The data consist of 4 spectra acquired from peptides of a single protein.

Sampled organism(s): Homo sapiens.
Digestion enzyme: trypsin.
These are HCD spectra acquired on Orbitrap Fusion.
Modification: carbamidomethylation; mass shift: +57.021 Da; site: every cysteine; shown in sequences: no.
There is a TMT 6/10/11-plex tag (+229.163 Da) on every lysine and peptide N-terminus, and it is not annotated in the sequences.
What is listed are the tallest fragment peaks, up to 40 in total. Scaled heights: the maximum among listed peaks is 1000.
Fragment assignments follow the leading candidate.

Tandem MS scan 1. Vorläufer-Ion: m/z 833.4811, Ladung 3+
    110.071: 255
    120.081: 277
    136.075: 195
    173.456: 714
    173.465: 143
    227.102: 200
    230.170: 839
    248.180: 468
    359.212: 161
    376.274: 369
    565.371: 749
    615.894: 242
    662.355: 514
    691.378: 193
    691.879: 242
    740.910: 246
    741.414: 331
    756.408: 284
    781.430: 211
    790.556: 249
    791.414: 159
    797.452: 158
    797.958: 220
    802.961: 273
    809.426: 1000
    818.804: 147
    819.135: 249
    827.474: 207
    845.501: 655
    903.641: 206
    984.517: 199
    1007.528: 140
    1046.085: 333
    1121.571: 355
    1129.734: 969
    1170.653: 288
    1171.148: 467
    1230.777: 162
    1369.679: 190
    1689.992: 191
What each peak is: y1 (376.274) | y3 (790.556) | y4 (903.641) | y6 (1129.734) | y6²⁺ (565.371) | y7 (1230.777) | y7²⁺ (615.894) | y12 (1689.992) | y12²⁺ (845.501) | b1 (359.212) | b4 (662.355) | b5 (809.426) | b7 (1007.528) | b9 (1121.571) | b11 (1369.679) | b5-H2O (791.414) | a5 (781.430) | prec-H2O³⁺ (827.474) | int. PE (227.102) | imm. F (120.081) | whole tag (230.170)
Putative peptide: ETTTFPTGGFTPEIGKK (confidence 99%)

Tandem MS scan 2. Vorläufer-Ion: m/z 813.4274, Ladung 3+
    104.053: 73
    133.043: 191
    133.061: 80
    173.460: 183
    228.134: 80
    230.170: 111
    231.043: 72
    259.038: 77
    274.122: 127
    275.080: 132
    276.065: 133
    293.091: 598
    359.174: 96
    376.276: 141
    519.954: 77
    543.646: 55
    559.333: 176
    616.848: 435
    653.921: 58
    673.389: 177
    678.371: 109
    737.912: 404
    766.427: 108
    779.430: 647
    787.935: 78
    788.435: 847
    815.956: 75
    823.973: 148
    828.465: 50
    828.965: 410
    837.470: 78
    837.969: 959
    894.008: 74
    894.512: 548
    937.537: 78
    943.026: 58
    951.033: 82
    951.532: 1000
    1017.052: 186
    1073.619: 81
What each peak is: y1 (133.061) | y2 (293.091) | b6²⁺ (559.333) | b7²⁺ (616.848) | b8²⁺ (673.389) | b9²⁺ (737.912) | b10²⁺ (788.435) | b11²⁺ (837.969) | b12²⁺ (894.512) | b13²⁺ (951.532) | b14²⁺ (1017.052) | y2-H2O (275.080) | y2-NH3 (276.065) | b10-H2O²⁺ (779.430) | b11-H2O²⁺ (828.965) | b13-NH3²⁺ (943.026) | int. IN (228.134) | int. LC (274.122) | int. INM (359.174) | imm. M (104.053) | imm. C(cam) (133.043) | whole tag (230.170)
Putative peptide: TSNKIDDIETVINMLCN (confidence 99%)

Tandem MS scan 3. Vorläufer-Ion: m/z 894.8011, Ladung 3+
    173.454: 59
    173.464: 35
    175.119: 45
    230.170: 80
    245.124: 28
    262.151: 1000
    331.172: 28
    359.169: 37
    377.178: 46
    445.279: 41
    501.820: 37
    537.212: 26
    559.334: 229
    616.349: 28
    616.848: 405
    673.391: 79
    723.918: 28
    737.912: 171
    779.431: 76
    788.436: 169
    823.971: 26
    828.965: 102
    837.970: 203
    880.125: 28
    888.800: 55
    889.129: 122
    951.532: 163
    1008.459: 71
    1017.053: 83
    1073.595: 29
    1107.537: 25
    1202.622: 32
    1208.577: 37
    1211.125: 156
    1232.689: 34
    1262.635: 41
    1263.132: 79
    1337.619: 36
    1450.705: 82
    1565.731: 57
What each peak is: y1 (175.119) | y2 (262.151) | y3 (377.178) | y4 (537.212) | y8 (1008.459) | y9 (1107.537) | y10 (1208.577) | y11 (1337.619) | y12 (1450.705) | y13 (1565.731) | b4²⁺ (445.279) | b5²⁺ (501.820) | b6²⁺ (559.334) | b7 (1232.689) | b7²⁺ (616.848) | b8²⁺ (673.391) | b9²⁺ (737.912) | b10²⁺ (788.436) | b11²⁺ (837.970) | b13²⁺ (951.532) | b14²⁺ (1017.053) | b15²⁺ (1073.595) | b17²⁺ (1211.125) | y2-NH3 (245.124) | y3-H2O (359.169) | b10-H2O²⁺ (779.431) | b11-H2O²⁺ (828.965) | b17-NH3²⁺ (1202.622) | prec-H2O³⁺ (888.800) | prec-NH3³⁺ (889.129) | whole tag (230.170)
Putative peptide: TSNKIDDIETVINMLCN(deam)SR (confidence 99%)

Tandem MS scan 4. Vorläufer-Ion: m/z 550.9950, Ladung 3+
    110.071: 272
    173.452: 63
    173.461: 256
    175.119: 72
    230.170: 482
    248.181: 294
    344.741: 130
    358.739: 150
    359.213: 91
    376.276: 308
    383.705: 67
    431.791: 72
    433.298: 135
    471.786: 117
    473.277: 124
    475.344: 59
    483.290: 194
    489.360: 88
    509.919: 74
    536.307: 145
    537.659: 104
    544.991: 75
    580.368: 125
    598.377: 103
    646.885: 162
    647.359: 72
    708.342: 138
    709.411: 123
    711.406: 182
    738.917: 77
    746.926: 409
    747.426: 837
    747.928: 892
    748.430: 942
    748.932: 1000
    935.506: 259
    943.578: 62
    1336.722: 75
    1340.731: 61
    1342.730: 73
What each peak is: y1 (376.276) | y2 (433.298) | y3 (580.368) | y4 (709.411) | y6 (935.506) | y7²⁺ (646.885) | b1 (359.213) | b2²⁺ (358.739) | b4²⁺ (471.786) | b5²⁺ (536.307) | prec-H2O³⁺ (544.991) | whole tag (230.170)
Putative peptide: EKPEEFGK (confidence 99%)

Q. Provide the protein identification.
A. Sperm equatorial segment protein 1 (SPESP1, Q6UW49).

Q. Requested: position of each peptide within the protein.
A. ETTTFPTGGFTPEIGKK (97-113), EKPEEFGK (209-216), TSNKIDDIETVINMLCN (289-305), TSNKIDDIETVINMLCNSR (289-307).

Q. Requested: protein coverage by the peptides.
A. Out of 350 residues, 44; that is 13%.